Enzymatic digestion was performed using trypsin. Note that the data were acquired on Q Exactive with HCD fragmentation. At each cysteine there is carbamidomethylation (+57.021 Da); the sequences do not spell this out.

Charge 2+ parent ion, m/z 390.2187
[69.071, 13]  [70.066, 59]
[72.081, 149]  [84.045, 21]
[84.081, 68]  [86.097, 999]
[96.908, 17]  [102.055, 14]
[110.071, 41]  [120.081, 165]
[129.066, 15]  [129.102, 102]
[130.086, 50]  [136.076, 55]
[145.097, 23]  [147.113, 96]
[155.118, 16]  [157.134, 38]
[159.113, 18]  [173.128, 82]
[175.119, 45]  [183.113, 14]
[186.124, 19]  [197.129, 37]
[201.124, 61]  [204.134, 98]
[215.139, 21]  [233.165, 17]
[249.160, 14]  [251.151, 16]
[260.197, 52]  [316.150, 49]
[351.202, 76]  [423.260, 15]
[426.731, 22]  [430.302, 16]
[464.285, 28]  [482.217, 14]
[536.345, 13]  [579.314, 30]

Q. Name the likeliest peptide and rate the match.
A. LSDLFGK
Probability correct: 99%
Lower-ranked matches: none

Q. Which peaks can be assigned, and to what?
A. 84.081 (immonium K-NH3), 86.097 (immonium L/I), 120.081 (immonium F), 129.102 (y1-H2O+), 130.086 (y1-NH3+), 147.113 (y1+), 173.128 (a2+), 183.113 (b2-H2O+), 186.124 (y2-H2O+), 201.124 (b2+), 204.134 (y2+), 316.150 (b3+), 351.202 (y3+), 464.285 (y4+), 579.314 (y5+)

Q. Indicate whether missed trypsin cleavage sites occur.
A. Count: 0.

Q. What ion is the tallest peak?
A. That peak, m/z 86.097, is immonium L/I: the immonium ion of leucine or isoleucine.

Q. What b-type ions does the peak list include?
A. b2 and b3.

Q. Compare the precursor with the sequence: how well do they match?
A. Error in ppm: +0.4 (calculated m/z 390.2185).